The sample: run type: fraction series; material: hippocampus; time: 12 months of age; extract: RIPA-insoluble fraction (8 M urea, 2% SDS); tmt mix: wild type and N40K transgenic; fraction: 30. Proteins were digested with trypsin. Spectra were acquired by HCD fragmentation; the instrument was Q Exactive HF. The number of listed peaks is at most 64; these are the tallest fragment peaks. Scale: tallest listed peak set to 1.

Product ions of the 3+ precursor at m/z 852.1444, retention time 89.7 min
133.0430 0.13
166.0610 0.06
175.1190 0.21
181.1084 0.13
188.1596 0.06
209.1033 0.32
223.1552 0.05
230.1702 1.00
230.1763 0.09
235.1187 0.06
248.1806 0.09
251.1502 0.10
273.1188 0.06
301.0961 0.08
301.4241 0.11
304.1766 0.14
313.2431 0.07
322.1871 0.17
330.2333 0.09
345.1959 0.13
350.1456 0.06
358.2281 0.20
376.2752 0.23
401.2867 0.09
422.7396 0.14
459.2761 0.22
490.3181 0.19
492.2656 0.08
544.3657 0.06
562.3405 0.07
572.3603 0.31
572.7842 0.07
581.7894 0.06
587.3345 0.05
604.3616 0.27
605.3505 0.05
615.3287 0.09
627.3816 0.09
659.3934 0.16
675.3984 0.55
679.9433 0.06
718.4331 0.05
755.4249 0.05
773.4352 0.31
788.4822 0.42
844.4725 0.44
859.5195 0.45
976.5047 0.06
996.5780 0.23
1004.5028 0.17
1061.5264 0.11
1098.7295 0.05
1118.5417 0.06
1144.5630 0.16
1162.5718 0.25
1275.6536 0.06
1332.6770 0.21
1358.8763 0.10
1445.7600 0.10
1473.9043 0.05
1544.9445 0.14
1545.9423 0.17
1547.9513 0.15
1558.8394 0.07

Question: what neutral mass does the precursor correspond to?
It comes to 2553.411 Da, via (m/z − 1.00728) × 3.

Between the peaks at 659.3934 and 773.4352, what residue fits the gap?
The residue mass of asparagine (N) is 114.0429, which matches the gap of 114.0418.

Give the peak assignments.
376.2752 (y1 +K(+229.16)) | 490.3181 (y2 +N) | 604.3616 (y3 +N) | 675.3984 (y4 +A) | 788.4822 (y5 +I) | 859.5195 (y6 +A) | 996.5780 (y7 +H) | 358.2281 (b1 +(+229.16)-Q) | 459.2761 (b2 +T) | 572.3603 (b3 +I) | 659.3934 (b4 +S) | 773.4352 (b5 +N) | 844.4725 (b6 +A) | 1004.5028 (b7 +C(+57.02)) | 1061.5264 (b8 +G) | 1162.5718 (b9 +T) | 1275.6536 (b10 +I) | 1332.6770 (b11 +G) | 1445.7600 (b12 +L) | 1558.8394 (b13 +I) | 587.3345 (y3-NH3) | 755.4249 (b5-H2O) | 1144.5630 (b9-H2O) | 330.2333 (a1) | 544.3657 (a3) | 976.5047 (a7) | 181.1084 (internal HA-CO) | 209.1033 (internal HA) | 223.1552 (internal IH-CO) | 251.1502 (internal IH) | 273.1188 (internal SNA) | 322.1871 (internal IHA) | 133.0430 (imm(C(cam))) | 230.1702 (cleaved tag)

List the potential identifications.
(+229.16)-QTISNAC(+57.02)GTIGLIHAIANNK(+229.16), probability 99%

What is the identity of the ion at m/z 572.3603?
The peak at m/z 572.3603 is assigned to b3, which represents the first 3 residues (QTI), charge 1+.

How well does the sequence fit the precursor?
By calculation the m/z is 852.1440, which means an error of +0.4 ppm.